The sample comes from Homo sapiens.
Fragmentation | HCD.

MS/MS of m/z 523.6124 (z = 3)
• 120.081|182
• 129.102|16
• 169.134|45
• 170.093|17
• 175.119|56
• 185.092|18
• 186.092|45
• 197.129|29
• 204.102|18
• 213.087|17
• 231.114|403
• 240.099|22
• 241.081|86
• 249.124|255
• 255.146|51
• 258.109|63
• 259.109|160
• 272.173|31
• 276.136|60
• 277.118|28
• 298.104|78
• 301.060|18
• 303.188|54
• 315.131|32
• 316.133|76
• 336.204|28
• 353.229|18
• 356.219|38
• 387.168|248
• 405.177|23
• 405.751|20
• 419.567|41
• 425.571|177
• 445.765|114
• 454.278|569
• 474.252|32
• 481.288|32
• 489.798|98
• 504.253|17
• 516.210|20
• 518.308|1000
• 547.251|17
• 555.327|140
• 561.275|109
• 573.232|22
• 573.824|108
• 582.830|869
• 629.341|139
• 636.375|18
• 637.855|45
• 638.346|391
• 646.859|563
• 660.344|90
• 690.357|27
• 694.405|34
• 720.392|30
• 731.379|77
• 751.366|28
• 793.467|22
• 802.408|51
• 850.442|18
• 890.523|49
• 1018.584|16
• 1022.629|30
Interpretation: EFQEGAPVRPVSPR
Confidence: confident
Close rivals: none in contention
Calculated mass: 1567.8107 Da
Matched intensity: 76%
Bond coverage: 11 of 13
Species: Homo sapiens
Measured neutral mass: 1567.815 Da
Order not fixed by the main ion series: P10-S12
Explained peaks:
120.08 immonium F
169.13 int(PV-CO)
175.12 y1
185.09 int(SP)
197.13 int(PV)
240.10 int(QE-H2O)
249.12 a2
255.15 y2-NH3
258.11 int(QE)
259.11 b2-H2O
272.17 y2
276.14 int(FQ)
277.12 b2
315.13 int(QEG)
353.23 int(PVR)
356.22 y6(2+)
387.17 b3-H2O
405.18 b3
405.75 y7(2+)
445.77 y8-NH3(2+)
454.28 y8(2+)
481.29 y9-NH3(2+)
489.80 y9(2+)
516.21 b4-H2O
518.31 y10(2+)
555.33 y5
573.23 b5-H2O
573.82 y11-H2O(2+)
582.83 y11(2+)
637.86 y12-H2O(2+)
638.35 y12-NH3(2+)
646.86 y12(2+)
694.41 y6-NH3
720.39 y13(2+)
793.47 y7-NH3
890.52 y8-NH3
1018.58 y10-NH3